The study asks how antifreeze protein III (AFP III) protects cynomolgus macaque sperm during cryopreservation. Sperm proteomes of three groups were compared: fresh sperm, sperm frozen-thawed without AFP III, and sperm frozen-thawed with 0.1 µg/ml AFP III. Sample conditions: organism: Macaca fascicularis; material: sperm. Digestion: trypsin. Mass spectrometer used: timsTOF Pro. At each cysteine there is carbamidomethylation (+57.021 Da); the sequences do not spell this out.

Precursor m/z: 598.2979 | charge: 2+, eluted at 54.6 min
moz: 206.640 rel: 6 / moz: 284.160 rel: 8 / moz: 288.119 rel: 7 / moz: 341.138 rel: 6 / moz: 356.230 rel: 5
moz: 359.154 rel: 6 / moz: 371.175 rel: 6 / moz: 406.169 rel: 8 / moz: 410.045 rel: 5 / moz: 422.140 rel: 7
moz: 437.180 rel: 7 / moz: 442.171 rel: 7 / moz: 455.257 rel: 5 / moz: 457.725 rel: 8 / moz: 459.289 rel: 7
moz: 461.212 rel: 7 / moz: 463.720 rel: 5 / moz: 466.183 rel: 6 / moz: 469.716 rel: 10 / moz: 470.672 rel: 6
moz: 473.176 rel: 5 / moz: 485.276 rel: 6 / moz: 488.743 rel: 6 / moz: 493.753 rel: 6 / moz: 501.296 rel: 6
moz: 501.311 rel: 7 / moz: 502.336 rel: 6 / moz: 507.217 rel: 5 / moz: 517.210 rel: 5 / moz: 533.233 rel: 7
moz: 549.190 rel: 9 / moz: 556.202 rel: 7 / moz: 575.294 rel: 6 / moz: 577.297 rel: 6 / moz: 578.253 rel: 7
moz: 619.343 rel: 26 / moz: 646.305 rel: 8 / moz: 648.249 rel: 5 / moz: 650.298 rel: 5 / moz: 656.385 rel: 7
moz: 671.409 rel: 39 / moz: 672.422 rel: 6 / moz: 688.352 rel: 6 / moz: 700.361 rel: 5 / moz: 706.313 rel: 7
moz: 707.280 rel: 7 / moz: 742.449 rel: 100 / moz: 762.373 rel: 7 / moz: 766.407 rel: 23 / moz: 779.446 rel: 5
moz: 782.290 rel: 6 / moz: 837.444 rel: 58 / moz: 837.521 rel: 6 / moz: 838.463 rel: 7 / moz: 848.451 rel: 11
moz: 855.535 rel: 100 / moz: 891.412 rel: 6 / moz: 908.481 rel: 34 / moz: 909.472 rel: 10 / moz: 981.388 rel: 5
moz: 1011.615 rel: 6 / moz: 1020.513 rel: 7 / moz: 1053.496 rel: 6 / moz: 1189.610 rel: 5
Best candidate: SAEAAFDMLLK (0.90)
Modified residues: none | Calculated monoisotopic mass: 1194.5955 Da | Backbone bonds with an ion: 4 of 10 | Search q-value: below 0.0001 | Precursor neutral mass: 1194.581 Da
Peaks accounted for: y5 (619.343); y6 (766.407); y7 (837.444); y8 (908.481); b3 (288.119); b4 (359.154); y9-NH3 (1020.513); b4-H2O (341.138)